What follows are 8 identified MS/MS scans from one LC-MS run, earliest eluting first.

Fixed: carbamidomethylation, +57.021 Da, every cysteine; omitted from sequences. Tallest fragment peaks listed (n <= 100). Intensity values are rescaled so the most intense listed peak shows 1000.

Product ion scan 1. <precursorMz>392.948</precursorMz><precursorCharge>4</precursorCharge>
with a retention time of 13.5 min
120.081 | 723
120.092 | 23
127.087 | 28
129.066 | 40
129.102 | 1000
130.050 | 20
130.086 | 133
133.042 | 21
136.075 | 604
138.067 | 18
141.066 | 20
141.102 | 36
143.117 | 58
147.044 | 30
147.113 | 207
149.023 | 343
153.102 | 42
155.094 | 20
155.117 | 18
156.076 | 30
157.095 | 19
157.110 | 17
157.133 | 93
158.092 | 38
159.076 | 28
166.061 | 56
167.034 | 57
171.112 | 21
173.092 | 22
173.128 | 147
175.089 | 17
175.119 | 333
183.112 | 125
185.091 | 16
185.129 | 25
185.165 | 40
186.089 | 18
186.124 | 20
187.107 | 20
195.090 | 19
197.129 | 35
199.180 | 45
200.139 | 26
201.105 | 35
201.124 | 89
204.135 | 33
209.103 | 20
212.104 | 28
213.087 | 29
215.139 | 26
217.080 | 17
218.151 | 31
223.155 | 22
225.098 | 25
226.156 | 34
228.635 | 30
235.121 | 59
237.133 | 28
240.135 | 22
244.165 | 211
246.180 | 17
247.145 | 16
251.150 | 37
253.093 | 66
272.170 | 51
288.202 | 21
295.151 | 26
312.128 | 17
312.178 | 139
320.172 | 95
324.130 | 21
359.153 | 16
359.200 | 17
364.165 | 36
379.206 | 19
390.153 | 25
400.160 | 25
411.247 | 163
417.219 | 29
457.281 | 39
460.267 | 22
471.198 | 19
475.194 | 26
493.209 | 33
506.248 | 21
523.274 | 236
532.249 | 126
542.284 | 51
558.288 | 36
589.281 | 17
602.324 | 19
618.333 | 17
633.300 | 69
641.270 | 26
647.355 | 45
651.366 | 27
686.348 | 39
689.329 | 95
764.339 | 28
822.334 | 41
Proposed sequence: FDHANYGLKPNHR (firm, 99%)
From protein: Flavin-containing monooxygenase 5 (DM5L, A0A8V0YK51)
Fragment ions: 120.081: F immonium; 136.075: Y immonium; 157.110: y1-H2O; 158.092: y1-NH3; 175.119: y1; 295.151: y2-NH3; 312.178: y2; 324.130: int(DHA); 400.160: b3; 471.198: b4; 506.248: y4-NH3; 523.274: y4; 651.366: y5

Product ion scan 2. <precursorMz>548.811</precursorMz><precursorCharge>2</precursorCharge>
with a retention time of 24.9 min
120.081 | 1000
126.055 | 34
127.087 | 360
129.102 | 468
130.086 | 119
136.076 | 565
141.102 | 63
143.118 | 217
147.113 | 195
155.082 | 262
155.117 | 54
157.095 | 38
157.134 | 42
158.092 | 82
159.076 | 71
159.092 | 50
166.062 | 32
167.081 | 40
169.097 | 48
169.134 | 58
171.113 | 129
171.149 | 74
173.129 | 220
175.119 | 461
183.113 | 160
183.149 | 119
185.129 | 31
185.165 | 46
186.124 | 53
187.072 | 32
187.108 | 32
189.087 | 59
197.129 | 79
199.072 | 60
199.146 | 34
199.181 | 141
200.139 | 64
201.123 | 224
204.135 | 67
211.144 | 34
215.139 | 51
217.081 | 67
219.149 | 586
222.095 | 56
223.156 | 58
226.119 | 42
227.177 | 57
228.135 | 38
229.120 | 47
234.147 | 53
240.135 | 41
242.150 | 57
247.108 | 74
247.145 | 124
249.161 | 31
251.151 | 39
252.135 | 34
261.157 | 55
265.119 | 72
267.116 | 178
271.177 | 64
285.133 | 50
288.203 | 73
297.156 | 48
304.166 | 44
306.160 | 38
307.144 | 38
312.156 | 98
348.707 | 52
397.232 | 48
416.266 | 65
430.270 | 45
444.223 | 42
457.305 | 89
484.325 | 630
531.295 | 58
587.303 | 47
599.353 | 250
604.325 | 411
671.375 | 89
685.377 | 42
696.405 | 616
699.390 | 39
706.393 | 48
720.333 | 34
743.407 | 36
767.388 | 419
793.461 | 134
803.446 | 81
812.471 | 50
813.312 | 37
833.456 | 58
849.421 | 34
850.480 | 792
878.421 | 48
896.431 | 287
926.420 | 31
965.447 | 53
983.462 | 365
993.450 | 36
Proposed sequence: FVGPPPEVVR (firm, 99%)
From protein: Pyruvate carboxylase (PYC, Q8JHF6)
Fragment ions: 120.081: F immonium; 158.092: y1-NH3; 175.119: y1; 219.149: a2; 247.145: b2; 252.135: int(GPP); 304.166: b3; 348.707: y6++; 397.232: y7++; 599.353: y5; 696.405: y6; 793.461: y7; 833.456: y8-NH3; 850.480: y8

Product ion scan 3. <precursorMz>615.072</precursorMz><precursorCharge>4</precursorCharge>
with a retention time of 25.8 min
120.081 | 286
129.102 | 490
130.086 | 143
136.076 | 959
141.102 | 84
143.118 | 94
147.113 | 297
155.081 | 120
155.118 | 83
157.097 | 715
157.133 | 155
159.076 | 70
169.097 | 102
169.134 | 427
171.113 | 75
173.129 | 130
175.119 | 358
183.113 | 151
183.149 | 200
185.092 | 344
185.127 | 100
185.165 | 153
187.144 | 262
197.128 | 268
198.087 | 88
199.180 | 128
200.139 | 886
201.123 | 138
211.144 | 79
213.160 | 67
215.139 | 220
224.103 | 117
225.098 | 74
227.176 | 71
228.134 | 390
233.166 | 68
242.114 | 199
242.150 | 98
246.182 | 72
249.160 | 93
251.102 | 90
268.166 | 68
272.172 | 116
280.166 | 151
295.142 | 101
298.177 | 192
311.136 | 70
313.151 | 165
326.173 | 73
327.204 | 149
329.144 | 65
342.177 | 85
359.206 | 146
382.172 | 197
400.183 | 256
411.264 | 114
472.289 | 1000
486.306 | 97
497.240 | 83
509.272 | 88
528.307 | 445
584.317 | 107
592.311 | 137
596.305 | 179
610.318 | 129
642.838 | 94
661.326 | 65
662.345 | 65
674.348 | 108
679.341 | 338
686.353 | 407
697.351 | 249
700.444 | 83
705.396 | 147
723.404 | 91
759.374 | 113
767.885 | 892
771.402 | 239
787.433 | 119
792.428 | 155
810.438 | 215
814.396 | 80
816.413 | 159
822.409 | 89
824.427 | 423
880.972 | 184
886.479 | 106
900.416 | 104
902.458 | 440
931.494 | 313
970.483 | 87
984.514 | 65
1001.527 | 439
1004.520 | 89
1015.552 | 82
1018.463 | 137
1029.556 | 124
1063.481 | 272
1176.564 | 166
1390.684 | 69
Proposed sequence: SPGSAPVTLIYSNDKRPSDIPSR (firm, 98%)
From protein: Ig-like domain-containing protein (A0A8V1A3B5)
Fragment ions: 136.076: Y immonium; 141.102: int(AP-CO); 155.081: int(PG); 157.097: a2; 159.076: int(SA); 169.097: int(AP); 169.134: int(PV-CO); 173.129: int(VT-CO); 175.119: y1; 183.113: int(VT-H2O); 183.149: int(IP-CO); 185.092: b2; 187.144: int(TL-CO); 197.128: int(PV); 199.180: int(LI-CO); 201.123: int(VT); 211.144: int(IP); 215.139: int(TL); 224.103: b3-H2O; 227.176: int(LI); 228.134: y4-NH3++; 242.114: b3; 251.102: int(YS); 268.166: int(APV); 280.166: int(PVT-H2O); 298.177: int(PVT); 311.136: b4-H2O; 313.151: int(PGSA); 326.173: int(DIP); 329.144: b4; 342.177: y3-NH3; 359.206: y3; 382.172: b5-H2O; 400.183: b5; 411.264: int(PVTL); 472.289: y4; 497.240: b6; 509.272: int(PGSAPV); 528.307: y9++; 596.305: b7; 642.838: y11++; 674.348: y6; 679.341: b8-H2O; 686.353: y12++; 697.351: b8; 759.374: y13-NH3++; 767.885: y13++; 771.402: y7; 792.428: b9-H2O; 810.438: b9; 824.427: y14++; 880.972: y15++; 931.494: y16++; 1029.556: y18++

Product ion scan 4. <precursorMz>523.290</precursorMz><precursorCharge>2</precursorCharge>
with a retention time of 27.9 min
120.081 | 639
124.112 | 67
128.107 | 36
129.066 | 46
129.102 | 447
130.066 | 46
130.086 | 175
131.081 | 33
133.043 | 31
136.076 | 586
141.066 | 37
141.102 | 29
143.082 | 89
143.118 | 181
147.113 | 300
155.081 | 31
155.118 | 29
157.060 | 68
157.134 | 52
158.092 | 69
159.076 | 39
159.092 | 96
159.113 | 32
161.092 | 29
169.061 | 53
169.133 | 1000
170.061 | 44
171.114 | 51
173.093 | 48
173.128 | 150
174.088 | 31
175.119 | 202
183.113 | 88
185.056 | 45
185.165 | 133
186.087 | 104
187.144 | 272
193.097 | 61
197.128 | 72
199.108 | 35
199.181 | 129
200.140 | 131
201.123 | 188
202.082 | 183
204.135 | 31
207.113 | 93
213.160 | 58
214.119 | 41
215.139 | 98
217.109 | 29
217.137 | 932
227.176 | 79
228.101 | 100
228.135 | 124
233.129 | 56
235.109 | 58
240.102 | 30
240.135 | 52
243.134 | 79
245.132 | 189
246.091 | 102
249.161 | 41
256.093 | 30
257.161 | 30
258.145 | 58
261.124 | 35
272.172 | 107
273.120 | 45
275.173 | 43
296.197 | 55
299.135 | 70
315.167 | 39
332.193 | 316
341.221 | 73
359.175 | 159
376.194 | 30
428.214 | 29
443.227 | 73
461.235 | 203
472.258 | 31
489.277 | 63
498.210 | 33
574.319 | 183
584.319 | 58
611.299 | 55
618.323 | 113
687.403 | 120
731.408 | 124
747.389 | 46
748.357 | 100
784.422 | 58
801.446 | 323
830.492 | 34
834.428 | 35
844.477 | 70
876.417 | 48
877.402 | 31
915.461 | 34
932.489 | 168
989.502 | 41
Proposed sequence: IMNLLEGQK (firm, 99%)
Fragment ions: 129.102: y1-H2O; 130.086: y1-NH3; 147.113: y1; 217.137: a2; 245.132: b2; 257.161: y2-H2O; 258.145: y2-NH3; 275.173: y2; 315.167: y3-NH3; 332.193: y3; 341.221: int(NLL); 359.175: b3; 428.214: int(LEGQ); 443.227: y4-H2O; 461.235: y4; 472.258: b4; 574.319: y5; 687.403: y6; 784.422: y7-NH3; 801.446: y7; 915.461: y8-NH3; 932.489: y8

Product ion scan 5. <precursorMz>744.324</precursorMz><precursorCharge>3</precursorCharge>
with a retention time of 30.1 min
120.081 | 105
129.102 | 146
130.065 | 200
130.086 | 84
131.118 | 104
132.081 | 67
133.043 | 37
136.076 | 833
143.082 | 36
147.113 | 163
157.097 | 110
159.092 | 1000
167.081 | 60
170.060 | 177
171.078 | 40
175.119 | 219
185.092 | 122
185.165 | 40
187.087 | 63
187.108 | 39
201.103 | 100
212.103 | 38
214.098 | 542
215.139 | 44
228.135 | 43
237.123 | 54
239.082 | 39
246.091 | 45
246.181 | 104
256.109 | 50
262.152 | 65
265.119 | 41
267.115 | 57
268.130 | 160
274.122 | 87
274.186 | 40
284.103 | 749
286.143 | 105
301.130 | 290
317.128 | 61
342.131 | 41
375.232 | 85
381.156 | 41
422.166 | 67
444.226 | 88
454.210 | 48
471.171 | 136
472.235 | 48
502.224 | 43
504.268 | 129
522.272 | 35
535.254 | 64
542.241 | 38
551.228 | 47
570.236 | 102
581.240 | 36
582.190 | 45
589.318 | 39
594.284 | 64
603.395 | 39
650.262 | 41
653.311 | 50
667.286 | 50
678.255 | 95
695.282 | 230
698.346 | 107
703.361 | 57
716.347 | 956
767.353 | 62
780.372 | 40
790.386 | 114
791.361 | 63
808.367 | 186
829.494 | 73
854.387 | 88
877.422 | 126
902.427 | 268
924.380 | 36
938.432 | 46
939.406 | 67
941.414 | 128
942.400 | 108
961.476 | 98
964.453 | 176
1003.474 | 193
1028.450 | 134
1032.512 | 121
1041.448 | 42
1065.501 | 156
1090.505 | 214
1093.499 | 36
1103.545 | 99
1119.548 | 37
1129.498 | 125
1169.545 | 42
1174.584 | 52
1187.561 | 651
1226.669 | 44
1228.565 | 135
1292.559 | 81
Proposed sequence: ICSGYNIMYTSSSNMM(+15.99)TVR (good, 90%); else ICSGYNIMYTSSSNM(+15.99)MTVR (speculative, 10%)
Fragment ions for the leading candidate: 133.043: C(cam) immonium; 136.076: Y immonium; 175.119: y1; 256.109: b2-H2O; 274.122: b2; 274.186: y2; 375.232: y3; 422.166: int(SGYN); 522.272: y4; 581.240: b5; 653.311: y5; 667.286: a6; 678.255: b6-NH3; 695.282: b6; 703.361: y6-CH4SO; 767.353: y6; 780.372: a7; 790.386: y7-CH4SO; 808.367: b7; 854.387: y7; 877.422: y8-CH4SO; 939.406: b8; 941.414: y8; 964.453: y9-CH4SO; 1028.450: y9; 1065.501: y10-CH4SO; 1129.498: y10; 1228.565: y11-CH4SO; 1292.559: y11

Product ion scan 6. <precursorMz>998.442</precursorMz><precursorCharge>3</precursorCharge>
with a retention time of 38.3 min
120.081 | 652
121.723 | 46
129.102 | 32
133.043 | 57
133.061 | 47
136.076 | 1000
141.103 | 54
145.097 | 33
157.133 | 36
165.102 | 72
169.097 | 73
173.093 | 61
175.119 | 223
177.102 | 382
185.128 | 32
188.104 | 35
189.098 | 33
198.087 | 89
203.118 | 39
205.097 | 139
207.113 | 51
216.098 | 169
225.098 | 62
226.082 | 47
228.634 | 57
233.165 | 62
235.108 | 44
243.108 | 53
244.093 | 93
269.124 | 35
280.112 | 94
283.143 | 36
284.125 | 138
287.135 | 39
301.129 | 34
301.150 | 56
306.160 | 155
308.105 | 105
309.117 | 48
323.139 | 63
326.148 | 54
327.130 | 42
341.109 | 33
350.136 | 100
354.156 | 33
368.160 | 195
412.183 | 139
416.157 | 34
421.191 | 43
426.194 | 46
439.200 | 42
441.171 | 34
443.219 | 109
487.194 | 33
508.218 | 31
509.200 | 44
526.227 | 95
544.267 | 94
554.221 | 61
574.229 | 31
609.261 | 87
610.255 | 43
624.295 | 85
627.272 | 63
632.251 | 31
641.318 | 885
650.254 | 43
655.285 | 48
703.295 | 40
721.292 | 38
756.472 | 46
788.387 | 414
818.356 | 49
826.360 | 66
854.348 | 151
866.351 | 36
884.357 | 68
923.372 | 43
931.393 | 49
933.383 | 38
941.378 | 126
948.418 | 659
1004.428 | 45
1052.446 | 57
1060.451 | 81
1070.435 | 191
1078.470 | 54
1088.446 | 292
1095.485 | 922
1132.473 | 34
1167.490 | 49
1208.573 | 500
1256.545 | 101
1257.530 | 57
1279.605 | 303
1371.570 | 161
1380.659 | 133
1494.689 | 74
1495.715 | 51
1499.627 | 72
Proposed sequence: GFYADYHSFPADQNTALFCFPTHMR (firm, 99%)
Fragment ions: 120.081: F immonium; 133.043: C(cam) immonium; 136.076: Y immonium; 141.103: int(PA-CO); 145.097: int(TA-CO); 157.133: int(AL-CO); 169.097: int(PA); 173.093: int(TA); 175.119: y1; 177.102: a2; 185.128: int(AL); 188.104: int(NT-CO); 198.087: int(NT-H2O); 205.097: b2; 207.113: int(YA-CO); 216.098: int(NT); 225.098: int(HS); 235.108: int(YA); 243.108: int(QN); 244.093: int(DQ); 269.124: int(NTA-H2O); 280.112: int(FC-CO); 284.125: int(PAD); 287.135: int(NTA); 301.129: int(YH); 306.160: y2; 308.105: int(FC); 350.136: int(YAD); 368.160: b3; 412.183: int(PADQ); 416.157: int(DYH); 421.191: b4-H2O; 426.194: y3-NH3; 439.200: b4; 443.219: y3; 487.194: int(ADYH); 526.227: a5; 544.267: y4; 554.221: b5; 624.295: y5-NH3; 627.272: int(PADQNT); 641.318: y5; 788.387: y6; 854.348: b7; 923.372: b8-H2O; 931.393: y7-NH3; 941.378: b8; 948.418: y7; 1060.451: a9; 1070.435: b9-H2O; 1078.470: y8-NH3; 1088.446: b9; 1095.485: y8; 1167.490: b10-H2O; 1208.573: y9; 1256.545: b11; 1279.605: y10; 1371.570: b12; 1380.659: y11; 1494.689: y12; 1499.627: b13

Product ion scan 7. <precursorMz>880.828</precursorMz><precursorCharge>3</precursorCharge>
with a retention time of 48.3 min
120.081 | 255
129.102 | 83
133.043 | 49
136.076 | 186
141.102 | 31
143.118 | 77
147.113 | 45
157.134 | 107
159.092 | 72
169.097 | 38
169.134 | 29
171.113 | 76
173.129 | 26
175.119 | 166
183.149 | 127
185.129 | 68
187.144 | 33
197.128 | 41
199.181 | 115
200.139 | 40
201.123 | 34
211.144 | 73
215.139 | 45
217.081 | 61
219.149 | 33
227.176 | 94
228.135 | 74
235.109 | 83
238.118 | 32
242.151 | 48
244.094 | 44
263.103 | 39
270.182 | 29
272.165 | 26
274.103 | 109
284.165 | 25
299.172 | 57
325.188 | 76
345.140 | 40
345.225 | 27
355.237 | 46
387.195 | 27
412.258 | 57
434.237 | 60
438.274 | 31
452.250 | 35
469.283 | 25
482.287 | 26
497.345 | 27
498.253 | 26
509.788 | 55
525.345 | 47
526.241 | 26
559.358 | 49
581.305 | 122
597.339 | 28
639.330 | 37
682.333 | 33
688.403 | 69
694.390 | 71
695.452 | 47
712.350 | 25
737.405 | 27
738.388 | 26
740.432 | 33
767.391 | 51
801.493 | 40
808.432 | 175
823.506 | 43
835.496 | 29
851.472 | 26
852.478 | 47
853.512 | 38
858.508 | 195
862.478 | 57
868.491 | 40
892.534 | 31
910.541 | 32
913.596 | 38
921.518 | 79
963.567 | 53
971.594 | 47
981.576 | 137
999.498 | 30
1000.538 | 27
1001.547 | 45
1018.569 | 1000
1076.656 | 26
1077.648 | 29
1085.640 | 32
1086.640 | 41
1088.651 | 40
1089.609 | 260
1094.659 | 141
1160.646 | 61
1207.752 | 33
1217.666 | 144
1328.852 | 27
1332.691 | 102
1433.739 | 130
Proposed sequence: LLQGLGLQSALITDGAAPLNLFSTAR (firm, 99%)
From protein: Major vault protein (MVP, Q5ZMI4)
Fragment ions: 120.081: F immonium; 141.102: int(AP-CO); 143.118: int(GL-CO); 157.134: int(AL-CO); 169.097: int(AP); 171.113: int(GL); 175.119: y1; 183.149: int(PL-CO); 185.129: int(AL); 187.144: int(IT-CO); 197.128: int(IT-H2O); 199.181: a2; 200.139: int(LN-CO); 211.144: int(PL); 215.139: int(IT); 217.081: int(TD); 227.176: b2; 228.135: int(LN); 235.109: int(FS); 242.151: int(LQ); 244.094: int(DGA); 274.103: int(TDG); 299.172: int(LQG); 325.188: int(PLN); 345.140: int(TDGA); 355.237: b3; 412.258: b4; 434.237: y4; 438.274: int(PLNL); 497.345: a5; 509.788: y9++; 525.345: b5; 581.305: y5; 694.390: y6; 695.452: b7; 808.432: y7; 823.506: b8; 892.534: b9-H2O; 910.541: b9; 921.518: y8; 963.567: b10-H2O; 981.576: b10; 1001.547: y9-NH3; 1018.569: y9; 1076.656: b11-H2O; 1089.609: y10; 1094.659: b11; 1160.646: y11; 1207.752: b12; 1217.666: y12; 1332.691: y13; 1433.739: y14

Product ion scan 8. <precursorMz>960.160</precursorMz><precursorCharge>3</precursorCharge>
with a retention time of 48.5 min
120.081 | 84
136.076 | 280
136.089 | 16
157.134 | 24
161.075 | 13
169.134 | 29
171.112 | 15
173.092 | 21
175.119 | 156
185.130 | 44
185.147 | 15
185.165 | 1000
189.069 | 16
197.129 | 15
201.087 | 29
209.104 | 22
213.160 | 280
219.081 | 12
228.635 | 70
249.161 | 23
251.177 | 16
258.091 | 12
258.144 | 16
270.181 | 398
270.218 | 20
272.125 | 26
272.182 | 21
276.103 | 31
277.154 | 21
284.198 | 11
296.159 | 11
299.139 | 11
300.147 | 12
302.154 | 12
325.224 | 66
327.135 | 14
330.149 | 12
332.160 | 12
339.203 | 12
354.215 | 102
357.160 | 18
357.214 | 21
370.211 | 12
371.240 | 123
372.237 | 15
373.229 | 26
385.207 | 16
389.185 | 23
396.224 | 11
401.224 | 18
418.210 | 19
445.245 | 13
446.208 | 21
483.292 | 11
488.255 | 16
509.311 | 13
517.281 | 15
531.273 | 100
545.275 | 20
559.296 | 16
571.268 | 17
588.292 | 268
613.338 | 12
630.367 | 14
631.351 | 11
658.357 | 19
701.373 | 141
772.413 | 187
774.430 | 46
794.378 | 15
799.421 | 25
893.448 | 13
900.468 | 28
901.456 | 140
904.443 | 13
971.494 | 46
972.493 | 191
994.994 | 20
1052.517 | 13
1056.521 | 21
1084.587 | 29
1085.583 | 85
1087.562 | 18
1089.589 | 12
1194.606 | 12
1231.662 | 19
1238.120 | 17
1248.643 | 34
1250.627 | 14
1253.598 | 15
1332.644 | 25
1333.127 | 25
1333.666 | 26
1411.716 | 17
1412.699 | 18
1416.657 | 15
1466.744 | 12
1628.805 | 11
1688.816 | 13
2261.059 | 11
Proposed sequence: AHQNTLEVYPSFLFFLATGGIYHPR (good, 90%)
From protein: Glutathione S-transferase 3, mitochondrial (MGST3, A0A8V0Y9R9)
Fragment ions: 120.081: F immonium; 136.076: Y immonium; 175.119: y1; 209.104: b2; 794.378: b7; 799.421: y7; 893.448: b8; 900.468: y8; 1056.521: b9; 1084.587: y10; 1231.662: y11

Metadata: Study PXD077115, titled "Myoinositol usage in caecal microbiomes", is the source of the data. The biological material was derived from Gallus gallus. Culture cell pellets washed in PBS, lysed in SDS buffer, SDS-PAGE with in-gel trypsin digestion, C18 stage-tip cleanup; label-free LC-MS/MS on Orbitrap; protein-SIP analysis with Sipros4. Experimental condition: material: enrichment culture cell pellet from caecal digesta; treatment: 13C-labelled myo-inositol, 1 mM; dose: 1 mM; time: 8 hour incubation; medium: anaerobic minimal medium, 39 °C. The digesting enzyme was trypsin. The mass spectrometer used was Q Exactive HF, with HCD as the fragmentation method.